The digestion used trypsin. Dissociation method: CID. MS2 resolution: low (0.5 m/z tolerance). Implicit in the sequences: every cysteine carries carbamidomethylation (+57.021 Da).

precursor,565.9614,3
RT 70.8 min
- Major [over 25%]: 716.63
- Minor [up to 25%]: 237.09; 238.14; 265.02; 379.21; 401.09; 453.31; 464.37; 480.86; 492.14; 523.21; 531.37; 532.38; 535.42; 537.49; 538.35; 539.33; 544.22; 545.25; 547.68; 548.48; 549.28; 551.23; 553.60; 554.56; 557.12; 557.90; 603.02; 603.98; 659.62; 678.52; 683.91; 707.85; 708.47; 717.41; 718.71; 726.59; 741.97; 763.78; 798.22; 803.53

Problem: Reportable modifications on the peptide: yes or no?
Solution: No, nothing to report.

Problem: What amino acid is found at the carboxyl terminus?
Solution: K, that is, lysine.

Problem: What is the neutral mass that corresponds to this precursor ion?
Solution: M = (m/z − 1.00728) × 3 = 1694.862 Da.

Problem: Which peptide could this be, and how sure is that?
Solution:
* TYNLMIGDRTAEAIK [99%]

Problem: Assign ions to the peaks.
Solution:
- a2, 237.09
- b2, 265.02
- y9(2+), 480.86
- b4, 492.14
- y10(2+), 537.49
- y11(2+), 603.02
- y12(2+), 659.62
- y13(2+), 716.63
- y14(2+), 798.22

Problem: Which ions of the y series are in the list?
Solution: y9, y10, y11, y12, y13 and y14.